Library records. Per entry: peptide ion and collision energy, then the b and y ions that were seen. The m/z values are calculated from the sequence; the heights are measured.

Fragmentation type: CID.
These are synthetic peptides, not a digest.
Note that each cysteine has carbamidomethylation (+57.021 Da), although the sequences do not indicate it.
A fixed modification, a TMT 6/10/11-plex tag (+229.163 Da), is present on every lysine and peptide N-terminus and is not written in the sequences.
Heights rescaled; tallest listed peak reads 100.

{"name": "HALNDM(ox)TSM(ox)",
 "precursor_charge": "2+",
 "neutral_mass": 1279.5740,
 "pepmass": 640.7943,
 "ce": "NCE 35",
 "mz": [253.085, 354.133, 367.229, 390.714, 438.266, 464.231, 501.168, 514.755, 551.350, 558.271, 616.195, 665.393, 730.238, 780.420, 914.359, 927.456, 1028.503, 1115.535],
 "i": [38, 25, 25, 12, 25, 62, 38, 62, 62, 100, 25, 38, 12, 88, 12, 62, 62, 38],
 "assignment": ["y2", "y3", "b1", "b5 2+", "b2", "b6 2+", "y4", "b7 2+", "b3", "b8 2+", "y5", "b4", "y6", "b5", "y8", "b6", "b7", "b8"]}

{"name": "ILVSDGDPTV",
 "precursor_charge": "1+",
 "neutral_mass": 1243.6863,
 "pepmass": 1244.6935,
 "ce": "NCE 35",
 "mz": [456.338, 555.407, 642.439, 757.466, 814.487, 929.514, 1127.615],
 "i": [5, 9, 3, 24, 3, 100, 14],
 "assignment": ["b2", "b3", "b4", "b5", "b6", "b7", "b9"]}

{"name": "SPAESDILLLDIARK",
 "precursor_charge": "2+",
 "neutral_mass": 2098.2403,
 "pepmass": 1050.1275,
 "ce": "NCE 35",
 "mz": [317.202, 376.276, 414.255, 485.292, 532.377, 603.414, 614.335, 642.434, 699.948, 701.367, 716.498, 743.464, 807.985, 816.394, 831.525, 843.504, 862.493, 892.030, 929.478, 944.609, 1042.562, 1057.693, 1155.646, 1170.777, 1268.730, 1283.861, 1383.757, 1398.888, 1485.920, 1496.841, 1567.878, 1614.963, 1686.000, 1723.979, 1783.053],
 "i": [8, 13, 2, 5, 3, 6, 18, 15, 12, 4, 100, 10, 3, 71, 19, 3, 14, 60, 22, 23, 7, 12, 20, 17, 12, 60, 74, 8, 23, 5, 4, 6, 5, 10, 43],
 "assignment": ["b1", "y1", "b2", "b3", "y2", "y3", "b4", "y9 2+", "y10 2+", "b5", "y4", "y11 2+", "y12 2+", "b6", "y5", "y13 2+", "b14 2+", "y14 2+", "b7", "y6", "b8", "y7", "b9", "y8", "b10", "y9", "b11", "y10", "y11", "b12", "b13", "y12", "y13", "b14", "y14"]}

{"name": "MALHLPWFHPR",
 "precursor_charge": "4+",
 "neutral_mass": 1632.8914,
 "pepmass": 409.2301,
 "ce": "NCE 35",
 "mz": [175.119, 205.119, 272.172, 278.653, 280.482, 341.699, 361.211, 363.863, 371.693, 398.241, 401.558, 420.219, 432.248, 446.767, 454.916, 476.761, 539.807, 545.332, 556.299, 613.341, 681.871, 682.391, 742.378, 795.475, 839.431],
 "i": [8, 5, 49, 2, 1, 100, 2, 42, 8, 32, 1, 52, 17, 4, 22, 47, 26, 59, 25, 15, 3, 9, 8, 9, 6],
 "assignment": ["y1", "y3 2+", "y2", "y4 2+", "y6 3+", "b4 2+", "b1", "y8 3+", "y5 2+", "b5 2+", "y9 3+", "y6 2+", "b2", "b6 2+", "b9 3+", "y7 2+", "b7 2+", "b3", "y4", "b8 2+", "b9 2+", "b4", "y5", "b5", "y6"]}